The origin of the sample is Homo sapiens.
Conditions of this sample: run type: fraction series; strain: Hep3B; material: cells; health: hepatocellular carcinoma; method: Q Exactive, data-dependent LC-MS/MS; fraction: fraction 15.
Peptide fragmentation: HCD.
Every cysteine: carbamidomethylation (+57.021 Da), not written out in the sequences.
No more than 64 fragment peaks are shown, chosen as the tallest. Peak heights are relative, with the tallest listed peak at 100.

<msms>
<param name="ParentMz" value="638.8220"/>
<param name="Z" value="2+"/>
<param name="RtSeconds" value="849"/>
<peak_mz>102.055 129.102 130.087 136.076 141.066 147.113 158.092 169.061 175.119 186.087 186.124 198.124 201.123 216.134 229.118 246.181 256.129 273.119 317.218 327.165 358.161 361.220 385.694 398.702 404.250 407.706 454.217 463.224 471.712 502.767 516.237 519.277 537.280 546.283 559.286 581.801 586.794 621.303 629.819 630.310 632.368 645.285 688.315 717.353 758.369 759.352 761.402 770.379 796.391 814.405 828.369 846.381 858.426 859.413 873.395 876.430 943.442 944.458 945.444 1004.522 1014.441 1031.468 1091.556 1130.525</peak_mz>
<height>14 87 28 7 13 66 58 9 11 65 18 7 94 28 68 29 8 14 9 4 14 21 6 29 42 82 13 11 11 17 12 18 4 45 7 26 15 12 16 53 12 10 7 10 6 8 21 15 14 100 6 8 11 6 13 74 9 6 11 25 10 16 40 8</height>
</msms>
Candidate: NASKDEIDSAVK (secure)
Mods: none; Molecular formula: C52H89N15O22; Calculated monoisotopic mass: 1275.6307 Da; Precursor mass error: -0.9 ppm; Backbone bonds with an ion: 11 of 11; Protein match: Tryptophan--tRNA ligase, cytoplasmic (WARS1, P23381); Taxon: Homo sapiens; Precursor neutral mass: 1275.629 Da
What each peak is:
- 147.113: y_1+
- 246.181: y_2+
- 317.218: y_3+
- 404.250: y_4+
- 519.277: y_5+
- 761.402: y_7+
- 876.430: y_8+
- 1004.522: y_9+
- 502.767: y_9++
- 1091.556: y_10+
- 546.283: y_10++
- 581.801: y_11++
- 186.087: b_2+
- 273.119: b_3+
- 516.237: b_5+
- 645.285: b_6+
- 758.369: b_7+
- 873.395: b_8+
- 1031.468: b_10+
- 1130.525: b_11+
- 129.102: y_1-H2O+
- 130.087: y_1-NH3+
- 858.426: y_8-H2O+
- 537.280: y_10-H2O++
- 169.061: b_2-NH3+
- 471.712: b_9-H2O++
- 1014.441: b_10-NH3+
- 158.092: a_2+
- 629.819: p-H2O++
- 630.310: p-NH3++
- 198.124: SK-H2O internal
- 201.123: ID-CO internal
- 216.134: SK internal
- 229.118: ID internal
- 358.161: DEI internal
- 102.055: imm(E)